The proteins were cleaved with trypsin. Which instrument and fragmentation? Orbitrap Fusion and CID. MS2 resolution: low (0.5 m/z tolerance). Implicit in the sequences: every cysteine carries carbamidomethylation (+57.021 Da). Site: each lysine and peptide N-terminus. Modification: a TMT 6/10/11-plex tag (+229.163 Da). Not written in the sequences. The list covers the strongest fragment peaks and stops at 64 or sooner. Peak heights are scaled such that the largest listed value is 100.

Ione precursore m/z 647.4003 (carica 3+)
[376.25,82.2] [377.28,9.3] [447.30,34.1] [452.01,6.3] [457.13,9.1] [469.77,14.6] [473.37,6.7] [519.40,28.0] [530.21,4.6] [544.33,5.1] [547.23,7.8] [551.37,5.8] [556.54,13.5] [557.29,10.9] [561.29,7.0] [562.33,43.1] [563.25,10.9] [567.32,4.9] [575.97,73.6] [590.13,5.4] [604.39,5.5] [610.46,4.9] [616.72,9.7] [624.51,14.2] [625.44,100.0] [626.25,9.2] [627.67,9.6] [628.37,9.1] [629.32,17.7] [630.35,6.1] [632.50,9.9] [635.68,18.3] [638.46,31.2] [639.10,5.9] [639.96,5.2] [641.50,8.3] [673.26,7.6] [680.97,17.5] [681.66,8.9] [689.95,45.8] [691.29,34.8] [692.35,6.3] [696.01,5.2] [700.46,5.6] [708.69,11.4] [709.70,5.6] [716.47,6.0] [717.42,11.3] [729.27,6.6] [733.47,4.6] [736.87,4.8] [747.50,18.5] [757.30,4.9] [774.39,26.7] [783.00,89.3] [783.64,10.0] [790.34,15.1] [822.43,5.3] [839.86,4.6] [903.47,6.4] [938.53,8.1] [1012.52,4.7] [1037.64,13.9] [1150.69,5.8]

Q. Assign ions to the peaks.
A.
y1: 376.25
y1 M+1: 377.28
y2: 447.30
b7^2: 469.77
b8^2: 519.40
y3-H2O: 544.33
y8^2: 551.37
b3: 557.29
y3: 562.33
y3 M+1: 563.25
b9^2: 575.97
b10^2: 625.44
precursor-H2O^3: 641.50
y4-H2O: 673.26
b11-H2O^2: 680.97
b11^2: 689.95
y4: 691.29
b12^2: 747.50
b13^2: 783.00
y5: 790.34
b6-NH3: 822.43
y6: 903.47
b7: 938.53
b8: 1037.64
b9: 1150.69

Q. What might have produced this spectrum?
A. LLTPNAVVIVEDAK - 99%

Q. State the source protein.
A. Unconventional myosin-Ic (MYO1C, O00159), residues 941 to 954.

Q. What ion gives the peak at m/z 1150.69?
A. Assignment for m/z 1150.69: b9, i.e. the first 9 residues (LLTPNAVVI), charge 1+.

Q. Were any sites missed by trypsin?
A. None present.